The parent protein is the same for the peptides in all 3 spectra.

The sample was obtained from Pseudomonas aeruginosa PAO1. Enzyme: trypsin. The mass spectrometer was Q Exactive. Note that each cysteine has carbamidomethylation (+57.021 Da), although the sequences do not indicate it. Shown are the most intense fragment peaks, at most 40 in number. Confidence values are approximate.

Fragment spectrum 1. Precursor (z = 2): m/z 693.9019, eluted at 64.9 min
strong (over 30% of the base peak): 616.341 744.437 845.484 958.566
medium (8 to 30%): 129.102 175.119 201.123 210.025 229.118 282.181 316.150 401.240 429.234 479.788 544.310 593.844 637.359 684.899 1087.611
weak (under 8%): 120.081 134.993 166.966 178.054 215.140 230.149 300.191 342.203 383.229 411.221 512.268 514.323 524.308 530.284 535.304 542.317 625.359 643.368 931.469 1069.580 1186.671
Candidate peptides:
- LSVELTKPTATAR - 99%
Fragment ions:
- y1, 175.119
- y6, 616.341
- y7, 744.437
- y8, 845.484
- y9, 958.566
- y9^2, 479.788
- y10, 1087.611
- y10^2, 544.310
- y11, 1186.671
- y11^2, 593.844
- y12^2, 637.359
- b2, 201.123
- b3, 300.191
- b4, 429.234
- b5, 542.317
- b6, 643.368
- y10-H2O^2, 535.304
- b3-H2O, 282.181
- b4-H2O, 411.221
- b5-H2O, 524.308
- b6-H2O, 625.359
- a4, 401.240
- a5, 514.323
- prec-H2O^2, 684.899
- internal LT, 215.140
- internal VE, 229.118
- internal TK, 230.149
- internal SVE, 316.150
- internal VEL, 342.203

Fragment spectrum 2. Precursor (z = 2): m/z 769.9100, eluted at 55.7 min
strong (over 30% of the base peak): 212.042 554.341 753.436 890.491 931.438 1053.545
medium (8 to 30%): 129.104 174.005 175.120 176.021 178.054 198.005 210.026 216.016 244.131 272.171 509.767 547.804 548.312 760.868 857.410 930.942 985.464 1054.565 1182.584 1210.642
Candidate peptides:
- TAALEYHAQPRPGK - 99%
Fragment ions:
- y5, 554.341
- y7, 753.436
- y8, 890.491
- y9, 1053.545
- y10, 1182.584
- b3, 244.131
- b8, 857.410
- b9, 985.464

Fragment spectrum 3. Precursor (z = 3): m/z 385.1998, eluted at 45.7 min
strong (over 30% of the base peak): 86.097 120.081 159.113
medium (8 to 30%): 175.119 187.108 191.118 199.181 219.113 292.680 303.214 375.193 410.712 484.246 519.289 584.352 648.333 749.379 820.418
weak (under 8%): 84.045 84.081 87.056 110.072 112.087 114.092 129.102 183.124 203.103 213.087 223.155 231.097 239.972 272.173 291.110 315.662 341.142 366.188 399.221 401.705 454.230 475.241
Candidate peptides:
- SVFATETDKR - 99%
Fragment ions:
- y1, 175.119
- y2, 303.214
- y4, 519.289
- y5, 648.333
- y6, 749.379
- y6^2, 375.193
- y7, 820.418
- y7^2, 410.712
- y8^2, 484.246
- b2, 187.108
- y5-H2O^2, 315.662
- y6-H2O^2, 366.188
- y7-H2O^2, 401.705
- y8-H2O^2, 475.241
- a2, 159.113
- internal FA-CO, 191.118
- internal TE-CO, 203.103
- internal TE-H2O, 213.087
- internal FA, 219.113
- internal TE, 231.097
- immonium E-H2O, 84.045
- immonium K-NH3, 84.081
- immonium R-NH3, 112.087
- immonium F, 120.081

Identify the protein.
NADP-dependent malic enzyme (PA5046, Q9HUD3).

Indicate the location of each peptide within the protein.
TAALEYHAQPRPGK (6-19), LSVELTKPTATAR (20-32), SVFATETDKR (236-245).

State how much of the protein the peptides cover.
37 of 422 residues; coverage 9%.